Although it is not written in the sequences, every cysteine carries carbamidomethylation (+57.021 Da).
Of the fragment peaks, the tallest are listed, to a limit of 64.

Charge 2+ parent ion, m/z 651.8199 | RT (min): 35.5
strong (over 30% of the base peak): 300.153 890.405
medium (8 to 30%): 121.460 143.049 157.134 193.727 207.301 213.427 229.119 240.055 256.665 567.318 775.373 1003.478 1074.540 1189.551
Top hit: IDALN(deam)GWDLER (0.99)
PTMs: deamidation on N5 | Elemental formula: C57H87N15O20 | Theoretical neutral mass: 1301.6252 Da | Precursor error: +0.1 ppm | Matched intensity: 64% | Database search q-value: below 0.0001 | Source protein: Energy-dependent translational throttle protein EttA (ettA, A0A0D8FU70)
Fragment ions: 229.119 b_2, 300.153 b_3, 775.373 y_6, 890.405 y_7, 1003.478 y_8, 1074.540 y_9, 1189.551 y_10

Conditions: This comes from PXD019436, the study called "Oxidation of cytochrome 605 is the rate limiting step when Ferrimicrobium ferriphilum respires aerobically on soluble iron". Organism(s): Ferrimicrobium acidiphilum DSM 19497. Recorded for this sample: strain: DSM 19497; material: cells. Proteins were subjected to digestion with trypsin. Mass spectrometer: Orbitrap Fusion. Fragmentation method: HCD.